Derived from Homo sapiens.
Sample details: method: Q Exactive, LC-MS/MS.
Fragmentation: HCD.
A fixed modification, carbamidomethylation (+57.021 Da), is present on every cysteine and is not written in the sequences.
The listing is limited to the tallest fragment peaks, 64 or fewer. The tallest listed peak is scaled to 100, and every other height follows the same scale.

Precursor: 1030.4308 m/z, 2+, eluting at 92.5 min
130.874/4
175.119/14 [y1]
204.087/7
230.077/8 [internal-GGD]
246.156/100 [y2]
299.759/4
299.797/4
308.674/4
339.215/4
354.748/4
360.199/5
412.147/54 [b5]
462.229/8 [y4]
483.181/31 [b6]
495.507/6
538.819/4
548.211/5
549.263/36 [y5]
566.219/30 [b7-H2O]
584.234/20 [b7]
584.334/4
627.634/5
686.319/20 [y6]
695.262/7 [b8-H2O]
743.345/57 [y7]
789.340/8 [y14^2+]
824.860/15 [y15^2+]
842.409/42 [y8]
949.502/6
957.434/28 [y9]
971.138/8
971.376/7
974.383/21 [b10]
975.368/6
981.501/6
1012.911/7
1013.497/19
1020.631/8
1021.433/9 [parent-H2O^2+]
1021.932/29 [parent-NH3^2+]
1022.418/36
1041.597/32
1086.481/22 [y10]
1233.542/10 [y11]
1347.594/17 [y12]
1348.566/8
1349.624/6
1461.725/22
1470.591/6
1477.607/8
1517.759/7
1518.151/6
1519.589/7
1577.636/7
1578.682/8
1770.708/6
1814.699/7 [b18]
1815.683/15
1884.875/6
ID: [Gln->pyro-Glu]-QAGGDATENFEDVGHSTDAR
Conf.: 0.99
Runners-up: none found
Elemental formula: C83H122N26O36 | Mass error: -2.2 ppm | Explained intensity: 66% | Bonds covered: 14 of 19 | From protein: Cytochrome b5 (CYB5A, P00167) | Position in protein: 54-73 | Observed mass: 2058.847 Da | Order not fixed by the main ion series: Q1-D5, T17-D18